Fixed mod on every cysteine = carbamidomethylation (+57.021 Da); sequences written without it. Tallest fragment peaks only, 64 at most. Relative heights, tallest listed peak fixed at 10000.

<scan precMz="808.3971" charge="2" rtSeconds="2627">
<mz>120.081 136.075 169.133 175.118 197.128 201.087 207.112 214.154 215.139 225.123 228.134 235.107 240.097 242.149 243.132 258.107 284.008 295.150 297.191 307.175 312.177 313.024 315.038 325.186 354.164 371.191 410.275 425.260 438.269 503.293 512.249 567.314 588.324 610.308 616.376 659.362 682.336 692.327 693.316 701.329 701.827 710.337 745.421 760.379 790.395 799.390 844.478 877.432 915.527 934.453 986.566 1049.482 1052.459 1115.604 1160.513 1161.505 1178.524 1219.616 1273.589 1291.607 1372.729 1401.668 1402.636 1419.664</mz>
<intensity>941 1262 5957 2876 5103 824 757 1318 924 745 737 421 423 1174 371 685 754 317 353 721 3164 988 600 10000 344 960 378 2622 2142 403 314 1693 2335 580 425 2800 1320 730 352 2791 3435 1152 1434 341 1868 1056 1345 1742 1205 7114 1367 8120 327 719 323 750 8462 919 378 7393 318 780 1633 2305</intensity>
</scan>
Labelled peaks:
136.075	imm(Y)
169.133	a2
175.118	y1
197.128	b2
207.112	internal AY-CO
214.154	internal QL-CO
215.139	internal LE-CO
225.123	internal LE-H2O
228.134	internal VQ
235.107	internal AY
242.149	internal QL
243.132	internal LE
295.150	y2-NH3
297.191	a3
307.175	b3-H2O
312.177	y2
325.186	b3
371.191	internal QLE
410.275	a4
425.260	y3
438.269	b4
567.314	b5
588.324	y4
659.362	y5
682.336	b6
701.329	y12-H2O++
701.827	y12-NH3++
710.337	y12++
790.395	y6
799.390	parent-H2O++
877.432	y7
934.453	y8
1049.482	y9
1160.513	y10-H2O
1161.505	y10-NH3
1178.524	y10
1273.589	y11-H2O
1291.607	y11
1402.636	y12-NH3
1419.664	y12
Best candidate: PVQLEDGSMAYIHR
Assignment confidence: 0.99
Could also be: none in contention
PTMs: none; Error: -1.7 ppm; Bonds covered: 12 of 13

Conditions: The sample was obtained from Homo sapiens. Frag. method: HCD.